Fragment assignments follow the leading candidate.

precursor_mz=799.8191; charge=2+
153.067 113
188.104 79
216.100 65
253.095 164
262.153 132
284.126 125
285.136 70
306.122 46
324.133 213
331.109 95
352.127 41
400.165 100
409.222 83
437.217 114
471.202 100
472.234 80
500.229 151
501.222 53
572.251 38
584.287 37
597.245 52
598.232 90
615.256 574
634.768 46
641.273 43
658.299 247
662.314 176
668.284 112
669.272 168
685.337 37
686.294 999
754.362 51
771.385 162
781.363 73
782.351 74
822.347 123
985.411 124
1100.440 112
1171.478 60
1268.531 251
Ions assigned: 262.15 is y2 +SR; 662.31 is y6; 822.35 is y7 +C(cam); 985.41 is y8 +Y; 1100.44 is y9 +D; 1171.48 is y10 +A; 1268.53 is y11 +P; 634.77 is y11 2+; 331.11 is b3 +(ac)-AGC(cam); 153.07 is b2-H2O; 284.13 is int. PAD
Assignment: (ac)-AGC(cam)PADYC(cam)PTSDSR
Estimated probability: 0.80
Could also be: something else [0.20]
Measured neutral mass: 1597.624 Da

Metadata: Species of origin: Bombyx mori. Experimental condition: material: whole animal; time: egg, freshly laid (white); stage: egg. The enzyme used for digestion was trypsin. MS/MS on Orbitrap Exploris 480, fragmentation by HCD.